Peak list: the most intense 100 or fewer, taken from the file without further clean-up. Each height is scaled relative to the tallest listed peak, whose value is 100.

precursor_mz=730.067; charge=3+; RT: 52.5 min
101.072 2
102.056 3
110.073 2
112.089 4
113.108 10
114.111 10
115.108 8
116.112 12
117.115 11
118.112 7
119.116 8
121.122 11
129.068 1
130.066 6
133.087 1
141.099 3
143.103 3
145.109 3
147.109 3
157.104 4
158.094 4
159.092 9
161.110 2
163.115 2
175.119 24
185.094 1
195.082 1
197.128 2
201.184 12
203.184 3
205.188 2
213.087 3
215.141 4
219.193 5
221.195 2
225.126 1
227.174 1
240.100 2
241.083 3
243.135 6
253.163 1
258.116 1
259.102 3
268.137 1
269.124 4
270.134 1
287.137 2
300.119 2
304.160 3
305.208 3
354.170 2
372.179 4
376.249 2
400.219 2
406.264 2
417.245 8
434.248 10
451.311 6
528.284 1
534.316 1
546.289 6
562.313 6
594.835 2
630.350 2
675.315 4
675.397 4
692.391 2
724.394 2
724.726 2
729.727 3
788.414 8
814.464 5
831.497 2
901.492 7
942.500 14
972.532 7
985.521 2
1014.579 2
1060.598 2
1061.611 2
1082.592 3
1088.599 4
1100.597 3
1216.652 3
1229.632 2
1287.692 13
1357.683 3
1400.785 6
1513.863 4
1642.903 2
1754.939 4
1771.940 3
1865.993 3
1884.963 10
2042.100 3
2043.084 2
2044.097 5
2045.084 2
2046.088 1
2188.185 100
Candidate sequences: {"[iTRAQ8plex]-EQLRQEQALLEEIER": "99%"}
Elemental formula: C86[13C]7H158N27[15N]O32 | Share of listed intensity explained: 65% | Cleavages seen: 14 of 14 | Taxon: Homo sapiens | Neutral mass: 2187.179 Da | Order taken from the database: none
Marked peaks: parent = 2188.185, y1 = 175.119, b8 = 1287.692, reporter = 116.112, reporter = 117.115, reporter = 121.122, b1 = 434.248, reporter = 114.111, reporter = 113.108, y6 = 788.414, y3 = 417.245, reporter = 115.108, reporter = 119.116, y7 = 901.492, reporter = 118.112, y8 = 972.532, b9 = 1400.785, y4 = 546.289, b2 = 562.313, b4-17 = 814.464, b3 = 675.397, b10 = 1513.863, y14 = 1754.939, b6 = 1088.599, y1-17 = 158.094, b7 = 1216.652, b12 = 1771.940, y9 = 1100.597, y9-18 = 1082.592, y11 = 1357.683, immonium E = 102.056, y2 = 304.160, b11 = 1642.903, y2-17 = 287.137, parent-17(3+) = 724.394, immonium Q = 101.072, b4 = 831.497, parent-17(3+) isotope = 724.726, y10 = 1229.632, a1 = 406.264, a6 = 1060.598, y3-17 = 400.219, y4-18 = 528.284, a2 = 534.316

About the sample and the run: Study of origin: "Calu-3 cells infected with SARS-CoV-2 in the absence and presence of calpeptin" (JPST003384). The biological material was derived from Homo sapiens. Conditions of this sample: strain: Calu-3; material: cells. Digestion enzyme: trypsin. Spectrometer: TripleTOF 5600.